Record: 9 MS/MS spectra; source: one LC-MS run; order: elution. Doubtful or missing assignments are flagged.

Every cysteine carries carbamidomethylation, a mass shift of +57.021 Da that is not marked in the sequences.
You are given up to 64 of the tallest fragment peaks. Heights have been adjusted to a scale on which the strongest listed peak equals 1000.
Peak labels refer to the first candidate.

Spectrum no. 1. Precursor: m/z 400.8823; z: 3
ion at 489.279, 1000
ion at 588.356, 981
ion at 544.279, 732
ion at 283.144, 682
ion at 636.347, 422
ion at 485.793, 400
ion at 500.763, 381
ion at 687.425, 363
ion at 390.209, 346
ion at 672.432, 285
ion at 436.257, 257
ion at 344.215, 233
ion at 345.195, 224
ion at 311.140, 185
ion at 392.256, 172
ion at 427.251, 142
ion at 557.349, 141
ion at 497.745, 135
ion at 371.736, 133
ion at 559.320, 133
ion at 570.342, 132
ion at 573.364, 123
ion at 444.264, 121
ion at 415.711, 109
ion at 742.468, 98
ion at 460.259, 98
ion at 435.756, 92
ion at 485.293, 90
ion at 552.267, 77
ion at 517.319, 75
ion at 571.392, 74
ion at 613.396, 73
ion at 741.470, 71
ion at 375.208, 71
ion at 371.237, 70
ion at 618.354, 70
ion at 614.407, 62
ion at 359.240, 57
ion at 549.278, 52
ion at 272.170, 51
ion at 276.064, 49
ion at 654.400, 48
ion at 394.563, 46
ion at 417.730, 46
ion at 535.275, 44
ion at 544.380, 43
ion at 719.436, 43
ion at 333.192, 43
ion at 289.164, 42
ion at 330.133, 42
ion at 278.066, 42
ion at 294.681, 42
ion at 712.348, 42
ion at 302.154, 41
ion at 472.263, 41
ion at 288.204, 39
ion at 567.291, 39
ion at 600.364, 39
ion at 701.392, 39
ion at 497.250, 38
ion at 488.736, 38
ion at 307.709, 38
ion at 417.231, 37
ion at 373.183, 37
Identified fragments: no ion series assigned
Candidates, best first: no reliable match

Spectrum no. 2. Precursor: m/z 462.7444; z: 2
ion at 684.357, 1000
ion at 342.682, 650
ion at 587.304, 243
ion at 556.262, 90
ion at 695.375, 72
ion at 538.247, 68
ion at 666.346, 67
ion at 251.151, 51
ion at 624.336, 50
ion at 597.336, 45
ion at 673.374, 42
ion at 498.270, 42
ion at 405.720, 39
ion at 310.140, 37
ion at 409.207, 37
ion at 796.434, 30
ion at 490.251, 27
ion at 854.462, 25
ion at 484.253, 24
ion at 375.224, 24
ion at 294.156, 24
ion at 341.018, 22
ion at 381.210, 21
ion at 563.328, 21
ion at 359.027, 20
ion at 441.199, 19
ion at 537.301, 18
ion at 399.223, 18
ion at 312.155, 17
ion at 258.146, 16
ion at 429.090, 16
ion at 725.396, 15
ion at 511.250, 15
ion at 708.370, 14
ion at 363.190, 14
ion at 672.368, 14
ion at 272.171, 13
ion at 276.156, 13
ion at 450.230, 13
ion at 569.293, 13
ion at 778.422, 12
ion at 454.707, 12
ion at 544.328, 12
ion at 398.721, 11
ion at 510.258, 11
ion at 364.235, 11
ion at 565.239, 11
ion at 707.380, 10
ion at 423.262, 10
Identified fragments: 398.721 (y7++), 423.262 (y3), 537.301 (y4), 624.336 (y5), 695.375 (y6), 778.422 (y7-H2O), 796.434 (y7)
Candidates, best first:
1) QTASNYLK (high, 85%)
2) none of these (very low, 15%)
Probably mixed in: AGLPPDVEK (2+, m/z 463.25): 276.156 (y2), 375.224 (y3), 490.251 (y4), 587.304 (y5), 684.357 (y6), 854.462 (y8)

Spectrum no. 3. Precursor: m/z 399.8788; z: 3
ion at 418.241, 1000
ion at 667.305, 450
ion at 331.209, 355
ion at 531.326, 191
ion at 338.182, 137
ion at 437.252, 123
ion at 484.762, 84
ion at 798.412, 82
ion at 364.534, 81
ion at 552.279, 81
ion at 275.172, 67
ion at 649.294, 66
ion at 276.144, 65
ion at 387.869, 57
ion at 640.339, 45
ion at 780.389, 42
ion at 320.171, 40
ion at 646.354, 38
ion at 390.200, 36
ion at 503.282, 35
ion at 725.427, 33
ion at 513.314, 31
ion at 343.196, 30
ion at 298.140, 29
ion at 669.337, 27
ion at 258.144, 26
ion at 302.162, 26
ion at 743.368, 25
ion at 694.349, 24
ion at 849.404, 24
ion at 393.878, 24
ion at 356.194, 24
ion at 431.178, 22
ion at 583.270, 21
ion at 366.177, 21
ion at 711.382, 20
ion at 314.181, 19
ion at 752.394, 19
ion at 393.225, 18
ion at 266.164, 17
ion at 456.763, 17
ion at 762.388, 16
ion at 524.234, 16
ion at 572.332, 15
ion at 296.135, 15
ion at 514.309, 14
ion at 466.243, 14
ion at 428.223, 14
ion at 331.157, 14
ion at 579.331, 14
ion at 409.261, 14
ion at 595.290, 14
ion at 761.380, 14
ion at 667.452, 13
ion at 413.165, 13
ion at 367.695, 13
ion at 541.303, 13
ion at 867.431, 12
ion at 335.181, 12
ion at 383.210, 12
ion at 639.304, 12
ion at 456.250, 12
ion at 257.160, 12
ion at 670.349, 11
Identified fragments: no ion series assigned
Candidates, best first: no confident match
Seems to contain ions of: NIGISAHIDAGK (3+, m/z 399.22): 275.172 (y3), 390.200 (y4), 503.282 (y5), 640.339 (y6), 711.382 (y7), 798.412 (y8)

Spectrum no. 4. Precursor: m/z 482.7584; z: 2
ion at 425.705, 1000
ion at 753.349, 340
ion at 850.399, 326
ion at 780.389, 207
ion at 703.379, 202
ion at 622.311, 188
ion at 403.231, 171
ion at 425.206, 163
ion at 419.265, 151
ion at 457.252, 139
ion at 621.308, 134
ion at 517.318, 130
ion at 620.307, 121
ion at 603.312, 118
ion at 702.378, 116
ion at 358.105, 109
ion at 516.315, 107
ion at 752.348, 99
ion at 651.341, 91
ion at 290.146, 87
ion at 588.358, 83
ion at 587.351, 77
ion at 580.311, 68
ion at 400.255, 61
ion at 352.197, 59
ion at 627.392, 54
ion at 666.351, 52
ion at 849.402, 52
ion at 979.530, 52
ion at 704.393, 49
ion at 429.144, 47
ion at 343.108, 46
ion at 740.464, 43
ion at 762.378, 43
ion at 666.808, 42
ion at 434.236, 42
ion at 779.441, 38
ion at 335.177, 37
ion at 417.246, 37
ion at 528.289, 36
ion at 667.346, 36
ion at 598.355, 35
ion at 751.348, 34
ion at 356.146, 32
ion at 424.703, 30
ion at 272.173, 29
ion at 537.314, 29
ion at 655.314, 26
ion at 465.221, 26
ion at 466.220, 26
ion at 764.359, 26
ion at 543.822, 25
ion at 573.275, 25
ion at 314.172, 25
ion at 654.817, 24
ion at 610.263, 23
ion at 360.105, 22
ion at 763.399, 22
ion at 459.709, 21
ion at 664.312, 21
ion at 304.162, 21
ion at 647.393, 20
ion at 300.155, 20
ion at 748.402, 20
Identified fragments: no ion series assigned
Candidates, best first: none found

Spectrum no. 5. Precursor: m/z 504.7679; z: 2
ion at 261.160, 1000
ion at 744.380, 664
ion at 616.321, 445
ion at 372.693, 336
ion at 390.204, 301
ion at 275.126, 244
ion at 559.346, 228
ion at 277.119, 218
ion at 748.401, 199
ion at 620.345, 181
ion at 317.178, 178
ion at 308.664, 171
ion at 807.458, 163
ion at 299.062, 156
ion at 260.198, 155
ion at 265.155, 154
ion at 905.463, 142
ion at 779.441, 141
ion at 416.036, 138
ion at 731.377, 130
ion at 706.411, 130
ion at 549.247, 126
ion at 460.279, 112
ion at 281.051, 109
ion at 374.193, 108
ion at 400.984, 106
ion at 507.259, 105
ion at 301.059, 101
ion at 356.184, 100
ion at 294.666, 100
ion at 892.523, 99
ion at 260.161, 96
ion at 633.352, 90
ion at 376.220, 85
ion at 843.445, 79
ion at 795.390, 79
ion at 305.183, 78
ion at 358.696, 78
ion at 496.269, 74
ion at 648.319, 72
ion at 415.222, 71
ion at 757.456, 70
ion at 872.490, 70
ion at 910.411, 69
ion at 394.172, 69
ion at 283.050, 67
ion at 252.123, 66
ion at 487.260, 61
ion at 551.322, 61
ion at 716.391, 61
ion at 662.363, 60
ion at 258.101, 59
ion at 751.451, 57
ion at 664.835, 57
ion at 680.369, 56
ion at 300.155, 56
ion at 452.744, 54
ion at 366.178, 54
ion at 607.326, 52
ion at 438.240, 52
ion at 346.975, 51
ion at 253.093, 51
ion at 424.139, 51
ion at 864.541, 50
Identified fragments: 260.198 (y2), 452.744 (y8-NH3++), 460.279 (y4), 559.346 (y5), 706.411 (y6), 807.458 (y7)
Candidates, best first:
1) SNTFVAELK (moderate, 80%)
2) none of these (very low, 20%)

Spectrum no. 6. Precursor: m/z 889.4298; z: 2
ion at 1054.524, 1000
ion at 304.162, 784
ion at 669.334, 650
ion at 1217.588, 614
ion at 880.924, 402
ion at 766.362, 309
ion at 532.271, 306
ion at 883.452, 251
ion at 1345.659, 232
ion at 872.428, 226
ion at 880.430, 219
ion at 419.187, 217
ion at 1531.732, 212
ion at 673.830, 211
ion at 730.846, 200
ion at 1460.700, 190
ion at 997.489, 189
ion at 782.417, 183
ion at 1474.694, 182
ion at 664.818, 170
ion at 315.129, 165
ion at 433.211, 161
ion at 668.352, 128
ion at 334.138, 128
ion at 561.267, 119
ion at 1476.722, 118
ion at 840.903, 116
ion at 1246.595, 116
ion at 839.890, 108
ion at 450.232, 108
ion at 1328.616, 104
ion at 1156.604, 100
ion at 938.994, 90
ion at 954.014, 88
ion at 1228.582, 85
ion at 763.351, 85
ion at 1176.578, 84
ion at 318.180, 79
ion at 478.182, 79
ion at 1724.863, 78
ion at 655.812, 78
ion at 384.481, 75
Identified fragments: no ion series assigned
Candidates, best first: no confident match

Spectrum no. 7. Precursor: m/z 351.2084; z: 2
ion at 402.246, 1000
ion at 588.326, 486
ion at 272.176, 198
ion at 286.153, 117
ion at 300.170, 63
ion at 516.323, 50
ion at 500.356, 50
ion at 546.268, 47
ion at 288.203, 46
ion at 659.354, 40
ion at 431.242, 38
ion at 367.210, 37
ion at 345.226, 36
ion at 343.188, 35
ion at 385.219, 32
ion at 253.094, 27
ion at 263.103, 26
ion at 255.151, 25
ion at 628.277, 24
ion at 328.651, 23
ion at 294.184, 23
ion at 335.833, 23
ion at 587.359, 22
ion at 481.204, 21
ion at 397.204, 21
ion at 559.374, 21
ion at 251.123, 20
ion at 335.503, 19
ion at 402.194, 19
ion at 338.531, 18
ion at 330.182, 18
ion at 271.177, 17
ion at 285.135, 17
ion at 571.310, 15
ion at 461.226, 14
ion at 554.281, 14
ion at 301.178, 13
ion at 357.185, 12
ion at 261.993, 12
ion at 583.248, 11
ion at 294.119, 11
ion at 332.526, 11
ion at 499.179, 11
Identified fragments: no ion series assigned
Candidates, best first: no confident match

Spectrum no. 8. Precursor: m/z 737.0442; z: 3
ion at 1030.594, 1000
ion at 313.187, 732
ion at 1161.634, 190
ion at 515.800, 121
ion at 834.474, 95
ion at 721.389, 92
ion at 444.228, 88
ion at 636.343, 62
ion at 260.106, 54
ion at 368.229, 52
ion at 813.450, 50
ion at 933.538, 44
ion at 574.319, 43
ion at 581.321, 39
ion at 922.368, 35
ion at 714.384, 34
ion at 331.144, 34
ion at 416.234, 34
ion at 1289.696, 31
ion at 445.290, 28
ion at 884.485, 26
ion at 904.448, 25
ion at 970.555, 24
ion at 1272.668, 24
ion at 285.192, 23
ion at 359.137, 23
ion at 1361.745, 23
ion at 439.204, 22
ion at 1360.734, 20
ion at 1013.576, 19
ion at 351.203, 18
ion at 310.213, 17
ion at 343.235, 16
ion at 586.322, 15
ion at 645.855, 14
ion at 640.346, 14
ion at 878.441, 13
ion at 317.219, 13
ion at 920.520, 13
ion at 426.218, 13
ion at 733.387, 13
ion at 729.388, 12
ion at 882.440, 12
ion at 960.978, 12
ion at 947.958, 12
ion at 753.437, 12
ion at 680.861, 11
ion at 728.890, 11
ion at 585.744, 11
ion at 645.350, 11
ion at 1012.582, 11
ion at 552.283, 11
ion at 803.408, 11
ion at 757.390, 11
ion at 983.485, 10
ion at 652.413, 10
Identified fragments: 317.219 (y3), 904.448 (y16-NH3++), 960.978 (y17-NH3++), 983.485 (b10)
Candidates, best first:
1) SIALLSGEDPDKWYPYGGIK (low, 40%)
2) RPFAGRPKDVEM(+15.99)YELDLR picked at isotope +1 (very low, 10%)
3) none of these (low, 50%)
Different peptides fit this precursor.
Probably mixed in: IAQMPVLFEQVAK (2+, m/z 737.41): 313.187 (b3), 444.228 (b4), 574.319 (y5), 640.346 (b6), 721.389 (y6), 753.437 (b7), 834.474 (y7), 933.538 (y8), 1030.594 (y9), 1161.634 (y10), 1289.696 (y11), 1360.734 (y12)

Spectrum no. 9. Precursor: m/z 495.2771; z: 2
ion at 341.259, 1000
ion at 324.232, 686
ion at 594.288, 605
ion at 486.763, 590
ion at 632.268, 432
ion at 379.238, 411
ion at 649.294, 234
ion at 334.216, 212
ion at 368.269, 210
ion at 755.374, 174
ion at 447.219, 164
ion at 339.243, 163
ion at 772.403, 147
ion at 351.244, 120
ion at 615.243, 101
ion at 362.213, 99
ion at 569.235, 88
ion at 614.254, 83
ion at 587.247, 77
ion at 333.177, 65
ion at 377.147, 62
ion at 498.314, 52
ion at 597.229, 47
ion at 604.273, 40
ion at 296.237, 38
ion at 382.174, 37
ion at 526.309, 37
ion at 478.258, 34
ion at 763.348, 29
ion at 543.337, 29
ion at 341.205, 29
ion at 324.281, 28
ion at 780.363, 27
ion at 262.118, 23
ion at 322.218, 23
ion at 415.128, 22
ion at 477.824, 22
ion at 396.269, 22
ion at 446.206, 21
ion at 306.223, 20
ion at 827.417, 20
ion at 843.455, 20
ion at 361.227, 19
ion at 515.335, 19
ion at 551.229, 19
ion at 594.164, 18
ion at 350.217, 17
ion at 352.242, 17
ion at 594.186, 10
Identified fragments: no ion series assigned
Candidates, best first: none found

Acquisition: The digest was prepared with trypsin. Run on Orbitrap Exploris 480, fragmented with HCD.